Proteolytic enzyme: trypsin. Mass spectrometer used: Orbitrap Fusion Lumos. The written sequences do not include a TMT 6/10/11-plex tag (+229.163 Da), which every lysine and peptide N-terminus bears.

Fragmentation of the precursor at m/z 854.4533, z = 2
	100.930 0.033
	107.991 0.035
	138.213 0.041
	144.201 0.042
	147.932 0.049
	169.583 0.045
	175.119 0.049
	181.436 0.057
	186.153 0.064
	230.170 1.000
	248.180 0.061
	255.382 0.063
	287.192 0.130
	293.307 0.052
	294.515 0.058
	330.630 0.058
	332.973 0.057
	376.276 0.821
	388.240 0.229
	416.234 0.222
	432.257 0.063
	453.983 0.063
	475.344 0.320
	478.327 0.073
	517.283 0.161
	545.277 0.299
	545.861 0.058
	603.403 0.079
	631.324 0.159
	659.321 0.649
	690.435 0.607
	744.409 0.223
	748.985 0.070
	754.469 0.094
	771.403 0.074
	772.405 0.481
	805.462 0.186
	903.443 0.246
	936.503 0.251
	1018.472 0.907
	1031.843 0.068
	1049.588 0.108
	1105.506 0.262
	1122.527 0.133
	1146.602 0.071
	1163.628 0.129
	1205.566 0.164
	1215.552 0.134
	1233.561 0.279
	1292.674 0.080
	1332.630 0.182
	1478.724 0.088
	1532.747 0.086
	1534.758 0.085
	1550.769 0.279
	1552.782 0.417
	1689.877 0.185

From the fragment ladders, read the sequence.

From precursor m/z 854.4533 and charge 2+, the neutral mass comes to 1706.892 Da.

y series read C-terminus first; origin at water plus a proton (19.018):
y1 376.276: +357.258 = K(+229.16)
y2 475.344: +99.068 = V
y3 603.403: +128.059 = Q
y4 690.435: +87.032 = S
y5 805.462: +115.027 = D
y6 936.503: +131.041 = M
y7 1049.588: +113.085 = L/I
y8 1163.628: +114.040 = N
y9 1292.674: +129.046 = E
Step from the last y ion to MH+: 415.23 = possibly W, or A + D, or E + G, after taking off the terminal +229.16 (order not shown)

b series, N-terminal residue first, counted from a proton (1.007):
b1 287.192: +286.185 = G with the terminal +229.16
b2 416.234: +129.042 = E
b3 545.277: +129.043 = E
b4 659.321: +114.044 = N
b5 772.405: +113.084 = L/I
b6 903.443: +131.038 = M
b7 1018.472: +115.029 = D
b8 1105.506: +87.034 = S
b9 1233.561: +128.055 = Q
b10 1332.630: +99.069 = V
From the last b ion up to MH+ less water: 357.26 = K(+229.16)

The matched sequence, GEENLMDSQVK, has a theoretical mass of 1706.891 Da. Caveat: nothing in these steps tells L from I.

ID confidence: 99%
Peak assignments: 230.170 intact tag, 287.192 b1, 376.276 y1, 388.240 a2, 416.234 b2, 475.344 y2, 517.283 a3, 545.277 b3, 603.403 y3, 631.324 a4, 659.321 b4, 690.435 y4, 744.409 a5, 772.405 b5, 805.462 y5, 903.443 b6, 936.503 y6, 1018.472 b7, 1049.588 y7, 1105.506 b8, 1146.602 y8-NH3, 1163.628 y8, 1205.566 a9, 1215.552 b9-H2O, 1233.561 b9, 1292.674 y9, 1332.630 b10